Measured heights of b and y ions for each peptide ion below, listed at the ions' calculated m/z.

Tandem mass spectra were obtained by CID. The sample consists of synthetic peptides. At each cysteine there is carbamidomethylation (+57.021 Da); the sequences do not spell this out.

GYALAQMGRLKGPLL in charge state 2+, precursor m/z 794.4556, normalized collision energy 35
245.186 | 11 [y2]
292.129 | 118 [b3]
342.239 | 63 [y3]
399.260 | 166 [y4]
405.213 | 33 [b4]
427.285 | 3 [y8 2+]
476.250 | 61 [b5]
492.805 | 8 [y9 2+]
527.355 | 163 [y5]
531.282 | 8 [b10 2+]
556.834 | 43 [y10 2+]
592.353 | 106 [y11 2+]
595.329 | 11 [b11 2+]
604.309 | 43 [b6]
623.840 | 70 [b12 2+]
640.439 | 95 [y6]
648.895 | 177 [y12 2+]
672.366 | 69 [b13 2+]
684.413 | 172 [y13 2+]
728.908 | 287 [b14 2+]
735.349 | 64 [b7]
765.945 | 83 [y14 2+]
796.540 | 3 [y7]
853.562 | 461 [y8]
948.472 | 197 [b9]
984.602 | 299 [y9]
1061.556 | 293 [b10]
1112.661 | 263 [y10]
1183.698 | 255 [y11]
1189.651 | 999 [b11]
1246.672 | 233 [b12]
1296.782 | 29 [y12]
1343.725 | 7 [b13]
1367.819 | 7 [y13]
1456.809 | 1 [b14]

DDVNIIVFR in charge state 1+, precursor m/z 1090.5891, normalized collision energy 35
322.187 | 1 [y2]
330.130 | 15 [b3]
421.256 | 9 [y3]
444.173 | 28 [b4]
534.340 | 14 [y4]
557.257 | 73 [b5]
647.424 | 20 [y5]
670.341 | 31 [b6]
761.467 | 20 [y6]
769.409 | 15 [b7]
860.535 | 999 [y7]
916.477 | 11 [b8]
975.562 | 451 [y8]

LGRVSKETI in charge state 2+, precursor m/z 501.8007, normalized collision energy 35
171.113 | 5 [b2]
233.150 | 208 [y2]
257.161 | 5 [b5 2+]
321.208 | 77 [b6 2+]
327.214 | 87 [b3]
362.192 | 22 [y3]
385.730 | 249 [b7 2+]
416.748 | 13 [y7 2+]
426.282 | 80 [b4]
436.253 | 999 [b8 2+]
445.259 | 599 [y8 2+]
490.287 | 27 [y4]
513.314 | 108 [b5]
577.319 | 23 [y5]
641.409 | 443 [b6]
676.388 | 38 [y6]
770.452 | 414 [b7]
871.500 | 26 [b8]
889.510 | 24 [y8]

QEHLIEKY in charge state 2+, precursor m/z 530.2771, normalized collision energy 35
182.081 | 568 [y1]
258.108 | 61 [b2]
310.176 | 168 [y2]
311.171 | 48 [b5 2+]
333.197 | 8 [y5 2+]
395.167 | 191 [b3]
401.727 | 156 [y6 2+]
439.219 | 999 [y3]
439.740 | 904 [b7 2+]
466.248 | 125 [y7 2+]
508.251 | 422 [b4]
552.303 | 127 [y4]
621.336 | 93 [b5]
665.387 | 91 [y5]
750.378 | 180 [b6]
802.446 | 153 [y6]
878.473 | 271 [b7]
931.488 | 11 [y7]

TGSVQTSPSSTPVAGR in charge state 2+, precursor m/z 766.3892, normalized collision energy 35
232.140 | 21 [y2]
246.108 | 10 [b3]
303.178 | 29 [y3]
345.177 | 21 [b4]
387.709 | 2 [y8 2+]
402.246 | 8 [y4]
436.235 | 4 [y9 2+]
473.235 | 53 [b5]
479.751 | 6 [y10 2+]
499.299 | 316 [y5]
530.275 | 3 [y11 2+]
574.283 | 57 [b6]
594.304 | 27 [y12 2+]
600.346 | 82 [y6]
661.315 | 112 [b7]
687.355 | 67 [y14 2+]
687.378 | 67 [y7]
758.368 | 25 [b8]
774.410 | 27 [y8]
845.400 | 17 [b9]
871.463 | 999 [y9]
932.432 | 23 [b10]
958.495 | 415 [y10]
1033.480 | 65 [b11]
1059.543 | 327 [y11]
1130.532 | 2 [b12]
1187.601 | 152 [y12]
1229.601 | 26 [b13]
1286.670 | 3 [y13]
1300.638 | 33 [b14]
1357.659 | 9 [b15]
1373.702 | 1 [y14]

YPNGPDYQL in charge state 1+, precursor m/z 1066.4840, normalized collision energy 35
375.166 | 15 [b3]
423.224 | 53 [y3]
432.188 | 54 [b4]
529.241 | 32 [b5]
538.251 | 4 [y4]
635.304 | 467 [y5]
644.267 | 637 [b6]
692.325 | 586 [y6]
806.368 | 363 [y7]
807.331 | 400 [b7]
903.421 | 557 [y8]
935.389 | 999 [b8]

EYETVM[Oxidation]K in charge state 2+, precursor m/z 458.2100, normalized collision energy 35
147.113 | 112 [y1]
293.113 | 34 [b2]
294.148 | 495 [y2]
312.157 | 101 [y5 2+]
393.217 | 476 [y3]
422.156 | 65 [b3]
494.264 | 999 [y4]
523.203 | 12 [b4]
623.307 | 281 [y5]
769.307 | 34 [b6]
786.370 | 13 [y6]

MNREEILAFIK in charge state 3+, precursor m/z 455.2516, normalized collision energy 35
147.113 | 17 [y1]
201.600 | 8 [b3 2+]
204.136 | 1 [y3 2+]
239.655 | 16 [y4 2+]
246.091 | 18 [b2]
260.197 | 26 [y2]
266.121 | 22 [b4 2+]
296.197 | 202 [y5 2+]
330.642 | 137 [b5 2+]
352.739 | 97 [y6 2+]
387.184 | 307 [b6 2+]
402.192 | 26 [b3]
407.265 | 188 [y3]
417.260 | 8 [y7 2+]
443.726 | 244 [b7 2+]
478.302 | 710 [y4]
479.245 | 250 [b8 2+]
481.781 | 4 [y8 2+]
531.234 | 30 [b4]
552.779 | 40 [b9 2+]
559.832 | 111 [y9 2+]
591.386 | 827 [y5]
609.321 | 34 [b10 2+]
616.854 | 999 [y10 2+]
660.277 | 264 [b5]
704.471 | 136 [y6]
773.361 | 239 [b6]
833.513 | 13 [y7]
886.445 | 10 [b7]
957.482 | 5 [b8]
962.556 | 3 [y8]
1104.551 | 9 [b9]

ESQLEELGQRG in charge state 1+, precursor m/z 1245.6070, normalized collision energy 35
360.199 | 4 [y3]
417.220 | 23 [y4]
458.225 | 10 [b4]
530.305 | 367 [y5]
587.267 | 24 [b5]
659.347 | 440 [y6]
716.310 | 39 [b6]
788.390 | 58 [y7]
829.394 | 49 [b7]
886.415 | 36 [b8]
901.474 | 90 [y8]
1014.474 | 18 [b9]
1029.532 | 81 [y9]
1116.564 | 999 [y10]
1170.575 | 377 [b10]

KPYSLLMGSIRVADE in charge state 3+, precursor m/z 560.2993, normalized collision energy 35
195.113 | 3 [b3 2+]
226.155 | 3 [b2]
263.087 | 297 [y2]
295.151 | 7 [y5 2+]
295.171 | 7 [b5 2+]
334.124 | 26 [y3]
351.693 | 30 [y6 2+]
351.713 | 30 [b6 2+]
389.218 | 7 [b3]
395.209 | 31 [y7 2+]
417.233 | 74 [b7 2+]
423.719 | 72 [y8 2+]
433.193 | 96 [y4]
476.250 | 13 [b4]
489.240 | 153 [y9 2+]
489.260 | 153 [b9 2+]
545.782 | 65 [y10 2+]
545.802 | 65 [b10 2+]
589.294 | 150 [y5]
589.334 | 150 [b5]
602.324 | 10 [y11 2+]
623.852 | 155 [b11 2+]
673.387 | 112 [b12 2+]
702.378 | 200 [y6]
702.419 | 200 [b6]
708.905 | 999 [b13 2+]
727.371 | 13 [y13 2+]
766.419 | 686 [b14 2+]
789.410 | 42 [y7]
833.459 | 50 [b7]
846.432 | 81 [y8]
890.480 | 15 [b8]
977.472 | 19 [y9]
977.512 | 19 [b9]

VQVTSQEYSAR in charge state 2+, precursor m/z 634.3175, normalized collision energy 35
228.134 | 352 [b2]
246.156 | 28 [y2]
313.151 | 3 [y5 2+]
327.203 | 206 [b3]
333.188 | 138 [y3]
377.180 | 1 [y6 2+]
420.696 | 4 [y7 2+]
428.250 | 84 [b4]
471.220 | 4 [y8 2+]
496.251 | 157 [y4]
515.282 | 32 [b5]
520.754 | 40 [y9 2+]
584.783 | 95 [y10 2+]
625.294 | 247 [y5]
643.341 | 13 [b6]
753.353 | 144 [y6]
772.384 | 71 [b7]
840.385 | 315 [y7]
935.447 | 93 [b8]
941.432 | 761 [y8]
1022.479 | 45 [b9]
1040.501 | 999 [y9]
1093.516 | 27 [b10]
1168.559 | 1 [y10]

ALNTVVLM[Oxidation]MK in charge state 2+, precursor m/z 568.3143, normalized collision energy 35
185.128 | 26 [b2]
278.153 | 29 [y2]
299.171 | 25 [b3]
319.174 | 3 [y5 2+]
400.219 | 92 [b4]
419.232 | 19 [y7 2+]
425.189 | 218 [y3]
476.254 | 133 [y8 2+]
499.287 | 501 [b5]
532.796 | 35 [y9 2+]
538.273 | 326 [y4]
598.356 | 155 [b6]
637.341 | 999 [y5]
711.440 | 90 [b7]
736.410 | 162 [y6]
837.457 | 91 [y7]
858.475 | 146 [b8]
951.500 | 175 [y8]
989.516 | 144 [b9]